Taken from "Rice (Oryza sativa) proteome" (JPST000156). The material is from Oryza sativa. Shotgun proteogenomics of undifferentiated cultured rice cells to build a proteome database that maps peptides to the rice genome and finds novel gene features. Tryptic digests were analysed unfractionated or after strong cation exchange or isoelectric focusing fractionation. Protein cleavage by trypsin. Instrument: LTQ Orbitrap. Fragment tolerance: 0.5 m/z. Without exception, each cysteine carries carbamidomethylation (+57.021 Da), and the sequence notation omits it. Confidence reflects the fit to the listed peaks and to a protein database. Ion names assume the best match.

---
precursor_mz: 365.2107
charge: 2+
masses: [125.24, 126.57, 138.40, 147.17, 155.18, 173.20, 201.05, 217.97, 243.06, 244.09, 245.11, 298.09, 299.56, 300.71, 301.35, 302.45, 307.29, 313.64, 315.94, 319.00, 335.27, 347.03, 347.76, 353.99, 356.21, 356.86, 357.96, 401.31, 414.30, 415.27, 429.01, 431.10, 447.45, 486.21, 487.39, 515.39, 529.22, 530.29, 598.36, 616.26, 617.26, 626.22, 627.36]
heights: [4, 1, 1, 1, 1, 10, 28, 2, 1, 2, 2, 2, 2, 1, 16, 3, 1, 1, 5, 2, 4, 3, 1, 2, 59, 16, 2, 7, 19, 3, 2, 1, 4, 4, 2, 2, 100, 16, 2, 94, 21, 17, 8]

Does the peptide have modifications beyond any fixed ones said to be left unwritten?
No modification to report.

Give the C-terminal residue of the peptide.
The residue is lysine (K).

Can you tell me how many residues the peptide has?
A total of 7 residues.

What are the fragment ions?
173.20 = a(2), 201.05 = b(2), 244.09 = y(2), 301.35 = y(3), 315.94 = b(3), 356.21 = p-H2O^2+, 414.30 = y(4), 415.27 = y(4) isotope, 429.01 = b(4), 486.21 = b(5), 529.22 = y(5), 530.29 = y(5) isotope, 616.26 = y(6), 617.26 = y(6) isotope

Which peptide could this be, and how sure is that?
LSDIGPK
Confidence: 0.99